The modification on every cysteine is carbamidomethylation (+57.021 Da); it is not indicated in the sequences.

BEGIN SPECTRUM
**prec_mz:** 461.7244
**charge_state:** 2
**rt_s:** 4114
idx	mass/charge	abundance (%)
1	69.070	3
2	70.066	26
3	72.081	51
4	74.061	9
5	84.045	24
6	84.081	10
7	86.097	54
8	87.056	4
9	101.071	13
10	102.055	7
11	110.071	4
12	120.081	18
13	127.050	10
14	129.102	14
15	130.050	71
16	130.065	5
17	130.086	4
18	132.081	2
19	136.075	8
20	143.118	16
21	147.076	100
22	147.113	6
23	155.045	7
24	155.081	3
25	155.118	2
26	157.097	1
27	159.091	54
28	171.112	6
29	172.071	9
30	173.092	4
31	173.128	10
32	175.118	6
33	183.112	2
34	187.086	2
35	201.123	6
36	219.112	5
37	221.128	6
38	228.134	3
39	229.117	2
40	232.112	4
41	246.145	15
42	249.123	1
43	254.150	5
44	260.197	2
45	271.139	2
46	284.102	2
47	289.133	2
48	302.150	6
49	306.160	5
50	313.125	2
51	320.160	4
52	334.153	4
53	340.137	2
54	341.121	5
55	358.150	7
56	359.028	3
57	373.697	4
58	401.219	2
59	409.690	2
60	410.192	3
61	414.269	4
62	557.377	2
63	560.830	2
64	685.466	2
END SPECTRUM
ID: GNWFATVQ
Chance of being right: 0.80
Alternative assignments: another sequence or form (prob. 0.20)
Observed mass: 921.434 Da
Matched peaks: imm. V = 72.081, imm. T = 74.061, imm. Q-NH3 = 84.045, imm. N = 87.056, imm. Q = 101.071, imm. F = 120.081, y1-NH3 = 130.050, y1 = 147.076, b2-NH3 = 155.045, int. AT-H2O = 155.081, imm. W = 159.091, b2 = 172.071, int. AT = 173.092, int. TV-CO = 173.128, int. TV-H2O = 183.112, int. TV = 201.123, int. FA = 219.112, y2-H2O = 228.134, y2-NH3 = 229.117, y2 = 246.145, int. FAT-H2O = 302.150, int. WF-CO = 306.160, int. FAT = 320.160, int. WF = 334.153, b3-H2O = 340.137, b3-NH3 = 341.121, b3 = 358.150

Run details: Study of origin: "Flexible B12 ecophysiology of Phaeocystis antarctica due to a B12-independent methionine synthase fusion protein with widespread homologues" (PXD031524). Sample species: Phaeocystis antarctica. Cleaved with trypsin. Spectra were acquired on Q Exactive.